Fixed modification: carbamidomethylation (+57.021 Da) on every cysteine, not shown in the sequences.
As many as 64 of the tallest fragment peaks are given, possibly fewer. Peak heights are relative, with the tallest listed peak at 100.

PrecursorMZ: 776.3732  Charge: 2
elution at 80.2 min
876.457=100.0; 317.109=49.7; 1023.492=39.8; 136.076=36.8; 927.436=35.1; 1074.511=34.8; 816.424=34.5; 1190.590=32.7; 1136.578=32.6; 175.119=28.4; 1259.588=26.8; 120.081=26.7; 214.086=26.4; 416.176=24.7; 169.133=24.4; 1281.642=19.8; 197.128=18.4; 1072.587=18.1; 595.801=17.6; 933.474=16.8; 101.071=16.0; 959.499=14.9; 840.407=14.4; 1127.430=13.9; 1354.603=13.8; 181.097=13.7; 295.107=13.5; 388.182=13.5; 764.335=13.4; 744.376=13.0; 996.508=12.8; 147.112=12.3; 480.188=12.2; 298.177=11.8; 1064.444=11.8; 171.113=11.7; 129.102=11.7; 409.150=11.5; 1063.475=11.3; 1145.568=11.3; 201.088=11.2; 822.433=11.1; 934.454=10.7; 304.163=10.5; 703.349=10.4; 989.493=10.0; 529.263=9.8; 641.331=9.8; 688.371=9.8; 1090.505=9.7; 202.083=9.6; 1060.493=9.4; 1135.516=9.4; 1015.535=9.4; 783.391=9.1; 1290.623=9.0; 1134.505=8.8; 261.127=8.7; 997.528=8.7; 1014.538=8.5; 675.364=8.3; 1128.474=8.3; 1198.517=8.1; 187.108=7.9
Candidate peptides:
  NSDVIM(ox)PQYALER, 0.45
  SNDVIM(ox)PQYALER, 0.40
  anything else, 0.15
More than one peptide fits the precursor and some of the fragments.
Fragment matches for the leading candidate:
* 175.119 = y(1) +R
* 304.163 = y(2) +E
* 876.457 = y(7)
* 1023.492 = y(8) +M(ox)
* 1136.578 = y(9) +I
* 202.083 = b(2) +NS
* 317.109 = b(3) +D
* 416.176 = b(4) +V
* 529.263 = b(5) +I
* 1135.516 = b(10)
* 959.499 = y(8)-CH4SO
* 388.182 = a(4)
* 744.376 = precursor-CH4SO++
* 101.071 = imm(Q)
* 136.076 = imm(Y)

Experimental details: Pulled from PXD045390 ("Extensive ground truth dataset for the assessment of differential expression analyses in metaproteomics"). The digesting enzyme was trypsin. Tandem mass spectra were obtained on Orbitrap Exploris 480 by means of HCD fragmentation.